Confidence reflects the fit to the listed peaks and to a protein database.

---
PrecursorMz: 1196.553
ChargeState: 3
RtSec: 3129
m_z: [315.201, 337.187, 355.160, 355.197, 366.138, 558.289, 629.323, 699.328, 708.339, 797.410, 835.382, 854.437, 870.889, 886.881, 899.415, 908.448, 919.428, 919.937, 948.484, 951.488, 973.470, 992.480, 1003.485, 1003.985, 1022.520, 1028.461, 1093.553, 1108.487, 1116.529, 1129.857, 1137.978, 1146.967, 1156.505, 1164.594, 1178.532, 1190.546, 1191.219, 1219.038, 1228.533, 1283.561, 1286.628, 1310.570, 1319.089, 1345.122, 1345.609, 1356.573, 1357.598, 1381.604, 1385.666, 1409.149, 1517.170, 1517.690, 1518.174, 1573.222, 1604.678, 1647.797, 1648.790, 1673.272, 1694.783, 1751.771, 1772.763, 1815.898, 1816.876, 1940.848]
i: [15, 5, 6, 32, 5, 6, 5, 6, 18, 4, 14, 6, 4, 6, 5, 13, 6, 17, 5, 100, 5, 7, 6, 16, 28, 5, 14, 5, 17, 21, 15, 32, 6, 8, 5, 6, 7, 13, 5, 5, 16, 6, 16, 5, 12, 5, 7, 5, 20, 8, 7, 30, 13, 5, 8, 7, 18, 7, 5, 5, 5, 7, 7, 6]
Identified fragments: 951.49: y11, 355.20: int. PEK, 1022.52: y12, 1129.86: y35^3+, 1116.53: y24^2+, 1319.09: b26^2+, 315.20: y3, 1093.55: y13, 908.45: y20^2+, 1604.68: b15, 1164.59: y14, 1409.15: y30^2+, 1647.80: y18, 1517.17: y32^2+, 1815.90: y20, 992.48: y22^2+, 1190.55: p-H2O^3+, 886.88: b17^2+, 558.29: y6, 854.44: y10, 1310.57: b26-NH3^2+, 355.16: int. EQP, 1940.85: b19, 1228.53: b12, 1356.57: b13, 1772.76: b17, 1283.56: b25^2+, 337.19: int. PAPA, 899.42: b9, 1345.12: y28^2+, 629.32: y7, 797.41: y9
Sequence: AEPEKSEGAAEEQPEPAPAPEQEAAAPGPAAGGEAPK, carrying a sodium ion in place of a proton (+21.982 Da) at an undetermined site, 0.40
Observed mass: 3586.637 Da

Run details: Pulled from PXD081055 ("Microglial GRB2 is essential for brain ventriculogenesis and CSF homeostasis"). The biological material was derived from Mus musculus. Experimental condition: material: whole brain; genotype: wild type (Grb2 fl/fl control). Digestion protease: trypsin. Mass spectrometer Q Exactive Plus, fragmentation HCD.